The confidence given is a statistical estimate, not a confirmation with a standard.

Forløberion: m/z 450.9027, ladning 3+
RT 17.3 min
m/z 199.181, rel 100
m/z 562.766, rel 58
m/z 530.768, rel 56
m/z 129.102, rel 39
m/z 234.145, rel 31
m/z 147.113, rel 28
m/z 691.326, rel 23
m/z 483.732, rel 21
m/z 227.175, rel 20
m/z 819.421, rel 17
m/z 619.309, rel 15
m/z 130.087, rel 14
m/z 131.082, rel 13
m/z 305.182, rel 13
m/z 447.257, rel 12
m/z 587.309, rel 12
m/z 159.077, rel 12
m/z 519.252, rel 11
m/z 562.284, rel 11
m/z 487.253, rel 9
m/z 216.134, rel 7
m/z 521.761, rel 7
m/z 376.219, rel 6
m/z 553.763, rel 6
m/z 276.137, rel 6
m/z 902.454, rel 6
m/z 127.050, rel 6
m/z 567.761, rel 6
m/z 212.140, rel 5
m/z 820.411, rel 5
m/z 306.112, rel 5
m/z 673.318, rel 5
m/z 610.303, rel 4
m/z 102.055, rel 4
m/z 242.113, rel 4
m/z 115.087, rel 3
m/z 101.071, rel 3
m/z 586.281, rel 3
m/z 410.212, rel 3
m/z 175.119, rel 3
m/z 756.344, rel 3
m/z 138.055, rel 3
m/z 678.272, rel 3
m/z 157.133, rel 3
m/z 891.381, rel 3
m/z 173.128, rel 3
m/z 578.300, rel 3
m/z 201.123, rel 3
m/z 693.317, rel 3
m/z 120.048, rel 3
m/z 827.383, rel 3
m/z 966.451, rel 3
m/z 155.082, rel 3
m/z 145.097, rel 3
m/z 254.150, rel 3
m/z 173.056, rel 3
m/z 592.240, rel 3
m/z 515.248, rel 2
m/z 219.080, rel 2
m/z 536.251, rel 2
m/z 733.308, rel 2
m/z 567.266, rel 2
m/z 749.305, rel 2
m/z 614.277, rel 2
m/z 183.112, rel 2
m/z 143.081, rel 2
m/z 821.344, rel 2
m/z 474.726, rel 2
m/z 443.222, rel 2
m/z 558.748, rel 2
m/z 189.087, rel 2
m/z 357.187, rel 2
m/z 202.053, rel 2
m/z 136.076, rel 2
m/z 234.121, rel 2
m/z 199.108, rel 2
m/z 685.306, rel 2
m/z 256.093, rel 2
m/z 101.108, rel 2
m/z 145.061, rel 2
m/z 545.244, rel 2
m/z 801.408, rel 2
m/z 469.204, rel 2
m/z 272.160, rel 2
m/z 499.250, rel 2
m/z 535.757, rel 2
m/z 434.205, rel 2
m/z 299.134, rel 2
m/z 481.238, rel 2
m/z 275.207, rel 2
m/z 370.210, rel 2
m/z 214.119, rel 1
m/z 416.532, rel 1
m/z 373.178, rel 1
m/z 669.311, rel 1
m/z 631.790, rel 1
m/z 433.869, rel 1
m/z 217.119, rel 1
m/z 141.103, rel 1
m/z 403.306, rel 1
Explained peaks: 147.11 y1 +K | 234.15 y2 +S | 305.18 y3 +A | 376.22 y4 +A | 447.26 y5 +A | 562.28 y6 +D | 691.33 y7 +E | 819.42 y8 +K | 410.21 y8^2+ | 966.45 y9 +M(ox) | 483.73 y9^2+ | 519.25 y10^2+ +A | 562.77 y11^2+ +S | 619.31 y12^2+ +L | 227.18 b2 +LL | 129.10 y1-H2O | 130.09 y1-NH3 | 216.13 y2-H2O | 217.12 y2-NH3 | 673.32 y7-H2O | 801.41 y8-H2O | 902.45 y9-CH4SO | 474.73 y9-H2O^2+ | 487.25 y10-CH4SO^2+ | 530.77 y11-CH4SO^2+ | 553.76 y11-H2O^2+ | 587.31 y12-CH4SO^2+ | 610.30 y12-H2O^2+ | 515.25 b10-NH3^2+ | 199.18 a2 | 115.09 AA-CO internal | 131.08 SA-CO internal | 143.08 AA internal | 159.08 SA internal | 173.13 LS-CO internal | 183.11 LS-H2O internal | 201.12 LS internal | 214.12 AAA internal | 219.08 AM(ox) internal | 254.15 LSA-H2O internal | 272.16 LSA internal | 276.14 M(ox)K internal | 306.11 SAM(ox) internal | 434.21 SAM(ox)K internal | 101.11 immonium K | 102.06 immonium E
Matches:
  LLSAM(ox)KEDAAASK (99%)
Elemental formula: C56H99N15O21S | Precursor mass error: +0.2 ppm | Cleavages seen: 12 of 12 | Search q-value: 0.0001 | Observed mass: 1349.686 Da

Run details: Sample from Mus musculus. Sample conditions: strain: B16F10; material: cells; genotype: stable expression of TurboID-MFN2; extract: streptavidin pull-down of biotinylated proteins. Enzyme used for proteolysis: trypsin. Run on Q Exactive, fragmented with HCD.